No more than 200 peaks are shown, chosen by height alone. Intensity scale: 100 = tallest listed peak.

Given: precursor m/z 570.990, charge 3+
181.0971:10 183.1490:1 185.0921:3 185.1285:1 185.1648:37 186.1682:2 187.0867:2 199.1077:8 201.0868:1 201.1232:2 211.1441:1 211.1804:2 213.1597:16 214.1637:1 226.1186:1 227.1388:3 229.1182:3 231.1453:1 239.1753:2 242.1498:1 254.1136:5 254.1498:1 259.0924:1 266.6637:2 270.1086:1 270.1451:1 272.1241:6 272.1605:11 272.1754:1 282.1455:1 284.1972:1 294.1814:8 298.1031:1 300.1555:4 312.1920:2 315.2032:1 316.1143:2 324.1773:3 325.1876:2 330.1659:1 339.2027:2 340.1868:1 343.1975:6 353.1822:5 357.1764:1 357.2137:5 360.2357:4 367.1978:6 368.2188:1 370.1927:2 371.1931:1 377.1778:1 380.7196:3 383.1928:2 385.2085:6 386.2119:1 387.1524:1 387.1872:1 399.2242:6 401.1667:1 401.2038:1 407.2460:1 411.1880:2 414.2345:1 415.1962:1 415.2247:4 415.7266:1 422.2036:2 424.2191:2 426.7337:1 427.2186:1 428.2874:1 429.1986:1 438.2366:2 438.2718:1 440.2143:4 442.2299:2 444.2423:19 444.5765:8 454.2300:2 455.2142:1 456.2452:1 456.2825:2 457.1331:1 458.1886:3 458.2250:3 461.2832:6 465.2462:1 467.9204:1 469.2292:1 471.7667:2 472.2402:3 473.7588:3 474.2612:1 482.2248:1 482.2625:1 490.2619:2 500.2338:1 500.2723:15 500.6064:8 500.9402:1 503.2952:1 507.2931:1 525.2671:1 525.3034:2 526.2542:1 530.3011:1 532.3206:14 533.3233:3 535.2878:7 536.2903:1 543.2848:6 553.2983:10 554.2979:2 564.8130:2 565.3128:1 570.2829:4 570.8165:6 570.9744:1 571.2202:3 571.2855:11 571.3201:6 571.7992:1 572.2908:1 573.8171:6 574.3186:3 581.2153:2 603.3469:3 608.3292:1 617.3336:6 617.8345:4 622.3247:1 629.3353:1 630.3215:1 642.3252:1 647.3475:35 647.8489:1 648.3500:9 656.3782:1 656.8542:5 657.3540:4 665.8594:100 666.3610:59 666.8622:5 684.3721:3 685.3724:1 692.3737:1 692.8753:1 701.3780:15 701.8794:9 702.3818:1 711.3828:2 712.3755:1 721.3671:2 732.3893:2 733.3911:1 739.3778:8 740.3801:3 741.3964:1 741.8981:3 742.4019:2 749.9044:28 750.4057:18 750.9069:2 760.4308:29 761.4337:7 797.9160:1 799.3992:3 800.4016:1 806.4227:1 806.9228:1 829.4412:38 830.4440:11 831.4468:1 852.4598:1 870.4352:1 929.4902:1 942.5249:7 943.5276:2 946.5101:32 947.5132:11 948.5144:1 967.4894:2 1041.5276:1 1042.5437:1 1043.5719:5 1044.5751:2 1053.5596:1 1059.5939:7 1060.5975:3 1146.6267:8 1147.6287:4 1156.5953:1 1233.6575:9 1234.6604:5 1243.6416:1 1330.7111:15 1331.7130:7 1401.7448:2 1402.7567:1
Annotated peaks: 360.2357 y3, 461.2832 y4, 231.1453 y4²⁺, 532.3206 y5, 266.6637 y5²⁺, 647.3475 y6, 324.1773 y6²⁺, 760.4308 y7, 380.7196 y7²⁺, 946.5101 y8, 473.7588 y8²⁺, 1059.5939 y9, 530.3011 y9²⁺, 1146.6267 y10, 573.8171 y10²⁺, 1233.6575 y11, 617.3336 y11²⁺, 1330.7111 y12, 665.8594 y12²⁺, 1401.7448 y13, 701.3780 y13²⁺, 467.9204 y13³⁺, 749.9044 y14²⁺, 500.2723 y14³⁺, 213.1597 b2, 629.3353 y6-H2O, 630.3215 y6-NH3, 929.4902 y8-NH3, 465.2462 y8-NH3²⁺, 564.8130 y10-H2O²⁺, 608.3292 y11-H2O²⁺, 656.8542 y12-H2O²⁺, 692.3737 y13-H2O²⁺, 741.3964 y14-NH3²⁺, 185.1648 a2, 183.1490 int(LP-CO), 185.0921 int(PS), 201.1232 int(SL), 211.1441 int(LP), 229.1182 int(ID), 254.1136 int(PSS-H2O), 272.1241 int(PSS), 300.1555 int(IDA), 353.1822 int(PAPS), 385.2085 int(PSSL), 401.2038 int(IDAT), 415.1962 int(WID), 440.2143 int(PAPSS), 553.2983 int(PAPSSL), 571.2855 int(PSSLW), 684.3721 int(PSSLWI), 186.1682 a2 iso1, 214.1637 b2 iso1, 386.2119 int(PSSL) iso1, 474.2612 y8²⁺ iso1, 500.6064 y14³⁺ iso1, 500.9402 y14³⁺ iso2, 533.3233 y5 iso1, 554.2979 int(PAPSSL) iso1, 565.3128 y10-H2O²⁺ iso1, 572.2908 int(PSSLW) iso1, 574.3186 y10²⁺ iso1, 617.8345 y11²⁺ iso1, 648.3500 y6 iso1, 657.3540 y12-H2O²⁺ iso1, 666.3610 y12²⁺ iso1, 666.8622 y12²⁺ iso2, 685.3724 int(PSSLWI) iso1, 692.8753 y13-H2O²⁺ iso1, 701.8794 y13²⁺ iso1, 702.3818 y13²⁺ iso2, 750.4057 y14²⁺ iso1, 750.9069 y14²⁺ iso2, 761.4337 y7 iso1, 947.5132 y8 iso1, 948.5144 y8 iso2, 1060.5975 y9 iso1, 1147.6287 y10 iso1, 1234.6604 y11 iso1, 1331.7130 y12 iso1, 1402.7567 y13 iso1
Plausible peptides:
1. VLPAPSSLWIDATGKR (prob. 0.99)
Mods: none
Elemental formula: C78H127N21O22
Calculated monoisotopic mass: 1709.9465 Da
Explained intensity: 67%
Cleavages seen: 12 of 15
Source protein: FAD-dependent oxidoreductase 2 FAD-binding domain-containing protein (CTHT_0020680, G0S3E1)
Position in protein: 305-320
Precursor neutral mass: 1709.948 Da
Order taken from the database: V1-L2, G14-R16

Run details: Species: Thermochaetoides thermophila. Recorded for this sample: material: purified mitochondrial complex I. Proteins were subjected to digestion with trypsin. MS/MS on Orbitrap Fusion Lumos, fragmentation by HCD.